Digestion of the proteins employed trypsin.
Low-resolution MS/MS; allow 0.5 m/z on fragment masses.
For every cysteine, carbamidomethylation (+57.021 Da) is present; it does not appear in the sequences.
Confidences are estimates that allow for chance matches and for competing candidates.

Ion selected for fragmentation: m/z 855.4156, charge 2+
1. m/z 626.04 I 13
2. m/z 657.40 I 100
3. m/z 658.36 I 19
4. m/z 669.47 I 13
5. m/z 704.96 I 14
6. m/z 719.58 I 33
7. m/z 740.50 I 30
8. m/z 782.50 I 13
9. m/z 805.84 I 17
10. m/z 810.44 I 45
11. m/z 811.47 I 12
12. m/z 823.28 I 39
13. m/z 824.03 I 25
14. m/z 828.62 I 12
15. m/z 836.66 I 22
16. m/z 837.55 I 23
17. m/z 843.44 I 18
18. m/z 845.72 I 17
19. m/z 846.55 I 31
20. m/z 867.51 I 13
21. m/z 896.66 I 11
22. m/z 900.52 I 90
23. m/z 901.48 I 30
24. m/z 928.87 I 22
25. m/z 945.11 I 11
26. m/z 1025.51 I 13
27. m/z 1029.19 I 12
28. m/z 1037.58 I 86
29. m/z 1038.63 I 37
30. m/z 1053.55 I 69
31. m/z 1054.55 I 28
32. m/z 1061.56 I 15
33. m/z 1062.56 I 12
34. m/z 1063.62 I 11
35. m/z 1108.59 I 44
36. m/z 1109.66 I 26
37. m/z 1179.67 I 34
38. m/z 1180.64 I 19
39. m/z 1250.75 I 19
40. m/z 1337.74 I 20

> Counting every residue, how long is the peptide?
17 residues long.

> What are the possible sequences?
{"VMASAAAAHGWPAGAWR": "98%"}

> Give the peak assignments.
y6+ (657.40) | y7+ (843.44) | y8+ (900.52) | y9+ (1037.58) | y10+ (1108.59) | y11+ (1179.67) | y12+ (1250.75) | y12++ (626.04) | y14++ (704.96) | y15++ (740.50) | y16++ (805.84) | b9+ (810.44) | b10+ (867.51) | b11+ (1053.55) | a9+ (782.50) | a11+ (1025.51) | precursor-H2O++ (846.55) | y6+ 13C (658.36) | b9+ 13C (811.47) | y8+ 13C (901.48) | y9+ 13C (1038.63) | b11+ 13C (1054.55) | y10+ 13C (1109.66) | y11+ 13C (1180.64)

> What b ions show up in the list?
b9, b10 and b11.

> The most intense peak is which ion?
m/z 657.40 is y6+: the last 6 residues (PAGAWR), charge 1+.